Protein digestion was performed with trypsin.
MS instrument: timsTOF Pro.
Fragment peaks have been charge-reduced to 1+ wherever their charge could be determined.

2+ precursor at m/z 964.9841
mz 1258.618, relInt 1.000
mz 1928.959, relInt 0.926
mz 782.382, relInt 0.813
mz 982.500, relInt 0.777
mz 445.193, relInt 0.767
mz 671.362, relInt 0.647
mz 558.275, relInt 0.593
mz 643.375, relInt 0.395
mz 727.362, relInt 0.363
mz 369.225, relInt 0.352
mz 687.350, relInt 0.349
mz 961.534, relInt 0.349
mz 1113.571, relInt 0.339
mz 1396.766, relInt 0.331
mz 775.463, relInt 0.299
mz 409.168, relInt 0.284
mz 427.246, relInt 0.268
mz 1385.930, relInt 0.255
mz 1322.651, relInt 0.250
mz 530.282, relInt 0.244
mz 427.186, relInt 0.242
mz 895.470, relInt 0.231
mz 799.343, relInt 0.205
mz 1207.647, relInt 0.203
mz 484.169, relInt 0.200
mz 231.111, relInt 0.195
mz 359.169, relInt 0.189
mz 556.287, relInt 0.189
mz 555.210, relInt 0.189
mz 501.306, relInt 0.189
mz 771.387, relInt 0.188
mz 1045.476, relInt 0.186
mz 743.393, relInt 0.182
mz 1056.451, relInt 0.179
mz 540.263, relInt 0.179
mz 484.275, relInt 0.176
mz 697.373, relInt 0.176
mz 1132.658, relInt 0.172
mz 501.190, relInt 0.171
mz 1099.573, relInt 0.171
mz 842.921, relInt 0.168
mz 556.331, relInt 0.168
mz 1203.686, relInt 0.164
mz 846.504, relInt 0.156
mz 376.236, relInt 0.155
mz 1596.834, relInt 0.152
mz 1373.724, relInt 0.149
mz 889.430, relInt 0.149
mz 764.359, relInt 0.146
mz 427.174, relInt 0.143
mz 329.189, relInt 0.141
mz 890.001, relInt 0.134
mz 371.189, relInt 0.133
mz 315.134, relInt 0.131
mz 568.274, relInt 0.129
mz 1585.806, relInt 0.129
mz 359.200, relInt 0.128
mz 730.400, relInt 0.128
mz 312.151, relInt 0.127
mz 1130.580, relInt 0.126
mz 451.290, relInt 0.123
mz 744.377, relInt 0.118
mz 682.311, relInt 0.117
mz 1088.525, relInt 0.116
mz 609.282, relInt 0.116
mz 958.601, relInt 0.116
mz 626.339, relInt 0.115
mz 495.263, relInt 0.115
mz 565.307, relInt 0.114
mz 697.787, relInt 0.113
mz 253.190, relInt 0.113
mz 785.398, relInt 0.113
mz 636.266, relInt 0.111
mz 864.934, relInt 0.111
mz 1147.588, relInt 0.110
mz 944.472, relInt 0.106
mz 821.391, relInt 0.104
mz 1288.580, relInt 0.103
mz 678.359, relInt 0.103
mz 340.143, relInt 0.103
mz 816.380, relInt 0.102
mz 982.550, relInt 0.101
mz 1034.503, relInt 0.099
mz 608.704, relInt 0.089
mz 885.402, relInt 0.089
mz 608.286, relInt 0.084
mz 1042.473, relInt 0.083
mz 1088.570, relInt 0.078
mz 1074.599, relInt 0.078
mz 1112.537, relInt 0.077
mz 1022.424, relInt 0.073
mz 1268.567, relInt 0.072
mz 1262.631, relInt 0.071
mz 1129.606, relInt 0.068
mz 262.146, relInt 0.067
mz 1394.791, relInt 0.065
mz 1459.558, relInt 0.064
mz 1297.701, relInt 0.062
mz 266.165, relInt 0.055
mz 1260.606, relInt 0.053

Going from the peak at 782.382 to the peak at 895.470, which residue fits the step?
The difference is 113.088, which corresponds to leucine or isoleucine (L/I), residue mass 113.084.

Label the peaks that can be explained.
556.287 y5, 782.382 y7 +PE, 895.470 y8 +L, 982.500 y9 +S, 1258.618 y11 +FE, 864.934 y15^2+, 445.193 b4, 558.275 b5 +L, 671.362 b6 +I, 1034.503 b9 +FES, 1147.588 b10 +L, 764.359 y7-H2O, 312.151 b3-H2O, 427.186 b4-H2O, 540.263 b5-H2O, 530.282 a5, 1928.959 precursor

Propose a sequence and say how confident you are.
SLEDLIFESLPENASHK (almost certain)

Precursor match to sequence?
From the calculated m/z, 964.9836, an error of +0.5 ppm follows.

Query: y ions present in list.
y5, y7, y8, y9, y11 and y15.

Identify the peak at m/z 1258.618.
Ion: y11. m/z: 1258.618. Corresponds to the last 11 residues (FESLPENASHK), charge 1+.

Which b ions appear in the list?
b4, b5, b6, b9 and b10.